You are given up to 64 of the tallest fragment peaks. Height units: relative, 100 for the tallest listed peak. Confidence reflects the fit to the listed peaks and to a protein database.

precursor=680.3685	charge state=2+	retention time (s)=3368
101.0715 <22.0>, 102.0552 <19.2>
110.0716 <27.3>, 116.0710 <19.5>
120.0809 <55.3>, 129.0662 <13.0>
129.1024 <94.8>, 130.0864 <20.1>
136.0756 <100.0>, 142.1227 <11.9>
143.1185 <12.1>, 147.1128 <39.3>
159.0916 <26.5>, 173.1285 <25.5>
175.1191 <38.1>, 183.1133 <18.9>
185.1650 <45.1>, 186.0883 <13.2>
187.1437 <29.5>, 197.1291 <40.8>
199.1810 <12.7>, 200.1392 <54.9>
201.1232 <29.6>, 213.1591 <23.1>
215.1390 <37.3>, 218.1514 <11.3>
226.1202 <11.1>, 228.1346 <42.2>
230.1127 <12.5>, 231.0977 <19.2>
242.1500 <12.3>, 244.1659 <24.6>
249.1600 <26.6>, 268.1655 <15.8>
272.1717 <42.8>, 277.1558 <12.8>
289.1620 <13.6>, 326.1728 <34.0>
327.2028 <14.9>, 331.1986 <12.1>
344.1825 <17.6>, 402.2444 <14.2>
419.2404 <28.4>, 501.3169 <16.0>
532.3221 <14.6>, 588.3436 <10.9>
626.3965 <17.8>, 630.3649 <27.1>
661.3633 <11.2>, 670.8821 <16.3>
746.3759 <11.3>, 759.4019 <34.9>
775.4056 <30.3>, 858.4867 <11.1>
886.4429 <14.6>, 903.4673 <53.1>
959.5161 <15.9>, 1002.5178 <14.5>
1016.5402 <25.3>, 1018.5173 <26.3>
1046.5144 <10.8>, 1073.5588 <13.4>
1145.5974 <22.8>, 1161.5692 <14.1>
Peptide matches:
#1 LTEIQNELFPR, probability 99%
PTMs: none
Chemical formula: C61H98N16O19
Mass error: +2.2 ppm
Matched intensity: 33%
Bond coverage: 9 of 10
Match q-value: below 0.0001
Fragment annotation: y1 175.1191; y2 272.1717; y3 419.2404; y4 532.3221; y5 661.3633; y6 775.4056; y7 903.4673; y8 1016.5402; y9 1145.5974; b2 215.1390; b3 344.1825; y7-NH3 886.4429; b2-H2O 197.1291; b3-H2O 326.1728; a2 187.1437; Imm-Q 101.0715; Imm-E 102.0552; Imm-F 120.0809

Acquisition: The sample analysed here came from Maribacter sp. MAR_2009_72. Proteins were subjected to digestion with trypsin. Which instrument and fragmentation? Q Exactive HF and HCD.